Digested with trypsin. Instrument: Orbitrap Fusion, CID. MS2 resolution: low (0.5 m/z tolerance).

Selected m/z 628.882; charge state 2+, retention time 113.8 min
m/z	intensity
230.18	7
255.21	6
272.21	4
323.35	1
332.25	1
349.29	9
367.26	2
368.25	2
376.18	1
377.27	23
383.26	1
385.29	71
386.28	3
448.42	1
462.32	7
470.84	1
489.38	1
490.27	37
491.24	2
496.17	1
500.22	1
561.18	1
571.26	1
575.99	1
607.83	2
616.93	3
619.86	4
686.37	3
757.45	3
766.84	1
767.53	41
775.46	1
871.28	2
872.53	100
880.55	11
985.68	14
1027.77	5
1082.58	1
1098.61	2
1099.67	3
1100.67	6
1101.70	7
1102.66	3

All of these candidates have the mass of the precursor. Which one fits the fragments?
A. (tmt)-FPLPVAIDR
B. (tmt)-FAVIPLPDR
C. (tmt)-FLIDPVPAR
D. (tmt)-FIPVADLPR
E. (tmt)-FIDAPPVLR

Answer: D

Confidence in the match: confident
Matched peaks: {"y2": 272.21, "y3": 385.29, "y7": 767.53, "y8": 880.55, "b1": 377.27, "b2": 490.27, "b4": 686.37, "b5": 757.45, "b6": 872.53, "b7": 985.68, "y2-NH3": 255.21, "y3-H2O": 367.26, "y3-NH3": 368.25, "a1": 349.29, "a2": 462.32, "p-H2O++": 619.86, "y3 isotope": 386.28, "b2 isotope": 491.24}